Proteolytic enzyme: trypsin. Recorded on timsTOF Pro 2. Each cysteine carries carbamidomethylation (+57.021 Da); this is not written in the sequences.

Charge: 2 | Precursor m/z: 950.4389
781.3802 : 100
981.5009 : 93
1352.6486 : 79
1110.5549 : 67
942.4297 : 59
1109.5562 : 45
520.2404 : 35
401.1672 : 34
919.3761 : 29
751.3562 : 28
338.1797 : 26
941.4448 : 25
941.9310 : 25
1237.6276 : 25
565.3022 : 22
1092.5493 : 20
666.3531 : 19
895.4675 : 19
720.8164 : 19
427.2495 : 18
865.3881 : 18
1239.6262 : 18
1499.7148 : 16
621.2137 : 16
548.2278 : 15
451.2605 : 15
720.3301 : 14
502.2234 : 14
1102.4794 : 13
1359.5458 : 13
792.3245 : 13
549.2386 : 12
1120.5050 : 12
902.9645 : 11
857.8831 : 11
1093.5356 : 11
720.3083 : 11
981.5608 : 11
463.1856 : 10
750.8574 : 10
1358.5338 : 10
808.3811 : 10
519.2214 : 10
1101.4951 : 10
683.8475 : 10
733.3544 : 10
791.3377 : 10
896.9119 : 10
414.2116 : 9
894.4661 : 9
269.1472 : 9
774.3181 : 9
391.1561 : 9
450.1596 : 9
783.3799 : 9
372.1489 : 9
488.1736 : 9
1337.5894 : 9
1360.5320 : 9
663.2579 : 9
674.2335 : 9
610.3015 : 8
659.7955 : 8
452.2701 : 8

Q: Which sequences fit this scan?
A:
- AVDDFN[Deamidated]QQSLDTNLYR	very strong

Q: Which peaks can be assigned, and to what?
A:
y6 781.3802
y8 981.5009
y11 1352.6486
y9 1109.5562
a5 520.2404
b4 401.1672
b8 919.3761
y2 338.1797
precursor-H2O++ 941.4448
precursor-NH3++ 941.9310
y10 1237.6276
y4 565.3022
y9-NH3 1092.5493
y5 666.3531
y14++ 865.3881
y12 1499.7148
b5 548.2278
y3 451.2605
b10-NH3 1102.4794
int. FN[Deamidated]QQ 519.2214
b10-H2O 1101.4951
y7 894.4661
int. N[Deamidated]QQ 372.1489
b6 663.2579
y10-H2O++ 610.3015

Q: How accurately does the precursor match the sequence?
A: m/z calculated: 950.4396. Resulting error: -0.7 ppm.

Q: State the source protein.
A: Cathelicidin antimicrobial peptide (Camp, P51437), residues 39 to 54 (not unique: other genes encoding it, 1).